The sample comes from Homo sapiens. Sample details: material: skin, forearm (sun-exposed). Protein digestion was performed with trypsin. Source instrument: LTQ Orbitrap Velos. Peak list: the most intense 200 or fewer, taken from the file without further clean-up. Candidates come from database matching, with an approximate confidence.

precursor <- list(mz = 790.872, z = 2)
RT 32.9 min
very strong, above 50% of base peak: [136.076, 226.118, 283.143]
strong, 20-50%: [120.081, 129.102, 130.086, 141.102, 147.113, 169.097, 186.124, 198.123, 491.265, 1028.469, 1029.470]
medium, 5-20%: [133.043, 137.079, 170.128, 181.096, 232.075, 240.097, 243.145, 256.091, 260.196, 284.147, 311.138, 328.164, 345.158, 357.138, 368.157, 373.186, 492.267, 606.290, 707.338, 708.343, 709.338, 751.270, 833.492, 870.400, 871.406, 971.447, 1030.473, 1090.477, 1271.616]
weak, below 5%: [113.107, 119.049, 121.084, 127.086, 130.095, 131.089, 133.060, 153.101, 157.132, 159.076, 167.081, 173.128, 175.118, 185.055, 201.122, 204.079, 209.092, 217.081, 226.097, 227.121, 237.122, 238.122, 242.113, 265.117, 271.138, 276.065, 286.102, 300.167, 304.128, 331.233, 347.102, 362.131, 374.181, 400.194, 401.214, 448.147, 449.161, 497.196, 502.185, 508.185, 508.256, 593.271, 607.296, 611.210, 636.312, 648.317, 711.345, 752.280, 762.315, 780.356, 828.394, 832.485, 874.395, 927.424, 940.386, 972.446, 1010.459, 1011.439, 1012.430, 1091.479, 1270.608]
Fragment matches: 147.11 y1 +K; 260.20 y2 +I; 331.23 y3 +A; 491.27 y4 +C[Carbamidomethyl]; 606.29 y5 +D; 707.34 y6 +T; 870.40 y7 +Y; 971.45 y8 +T; 1028.47 y9 +G; 1270.61 y11 +GK[Carbamidomethyl]; 709.34 y12^2+ +F; 311.14 b2 +YF; 368.16 b3 +G; 711.35 b6 +K[Carbamidomethyl]GT; 1090.48 b9 +YTD; 129.10 y1-H2O; 130.09 y1-NH3; 1010.46 y9-H2O; 1011.44 y9-NH3; 593.27 b5-NH3; 283.14 a2; 159.08 internal GT; 204.08 internal C[Carbamidomethyl]A-CO; 217.08 internal TD; 232.08 internal C[Carbamidomethyl]A; 237.12 internal TY-CO; 243.15 internal GK[Carbamidomethyl]; 265.12 internal TY; 276.07 internal DC[Carbamidomethyl]; 300.17 internal GK[Carbamidomethyl]G; 345.16 internal C[Carbamidomethyl]AI; 347.10 internal DC[Carbamidomethyl]A; 401.21 internal GK[Carbamidomethyl]GT; 448.15 internal TDC[Carbamidomethyl]A; 120.08 imm(F); 133.04 imm(C(cam)); 136.08 imm(Y); 121.08 imm(F) 13C; 131.09 y1-NH3 13C; 137.08 imm(Y) 13C; 284.15 a2 13C; 492.27 y4 13C; 607.30 y5 13C; 708.34 y6 13C; 871.41 y7 13C; 972.45 y8 13C; 1029.47 y9 13C; 1030.47 y9 13C2; 1091.48 b9 13C
Call: YFGK[Carbamidomethyl]GTYTDC[Carbamidomethyl]AIK
ID confidence: probable
Modified residues: carbamidomethylation on K4 and carbamidomethylation on C10 | Molecular formula: C71H105N17O22S | Theoretical neutral mass: 1579.7341 Da | Matched intensity: 62% | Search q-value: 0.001 | Order not fixed by the main ion series: none